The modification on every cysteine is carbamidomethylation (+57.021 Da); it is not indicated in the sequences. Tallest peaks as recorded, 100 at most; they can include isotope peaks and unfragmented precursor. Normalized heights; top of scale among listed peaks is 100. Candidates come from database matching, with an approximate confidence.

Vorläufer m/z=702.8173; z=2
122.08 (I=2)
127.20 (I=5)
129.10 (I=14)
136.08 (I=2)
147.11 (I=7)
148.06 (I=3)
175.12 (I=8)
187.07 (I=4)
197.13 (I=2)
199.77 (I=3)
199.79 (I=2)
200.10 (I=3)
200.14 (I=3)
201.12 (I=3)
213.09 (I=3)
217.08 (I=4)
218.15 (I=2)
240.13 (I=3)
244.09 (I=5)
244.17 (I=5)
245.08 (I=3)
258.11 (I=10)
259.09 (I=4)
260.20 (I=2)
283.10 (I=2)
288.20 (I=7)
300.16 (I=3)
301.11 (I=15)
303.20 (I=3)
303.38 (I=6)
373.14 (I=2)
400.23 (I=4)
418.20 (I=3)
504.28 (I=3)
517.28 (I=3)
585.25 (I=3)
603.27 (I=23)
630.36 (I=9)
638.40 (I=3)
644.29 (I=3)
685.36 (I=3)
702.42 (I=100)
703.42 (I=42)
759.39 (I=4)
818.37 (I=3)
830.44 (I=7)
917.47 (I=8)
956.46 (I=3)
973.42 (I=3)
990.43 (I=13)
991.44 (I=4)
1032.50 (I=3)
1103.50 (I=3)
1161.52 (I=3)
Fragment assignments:
175.12 y1
244.09 b2
373.14 b3
418.20 y3
517.28 y4
630.36 y5
759.39 y6
830.44 y7
917.47 y8
1032.50 y9
1161.52 y10
Peptide: ENEDSAELVNER (0.99)
PTMs: none
Molecular formula: C55H89N17O26
Matched intensity: 14%
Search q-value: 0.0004
Observed mass: 1403.620 Da
Specificity: one end was not made by the enzyme
Order not shown by the fragments: E1-N2, N10-E11

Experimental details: The peptides result from digestion with trypsin. Fragmentation mode: HCD.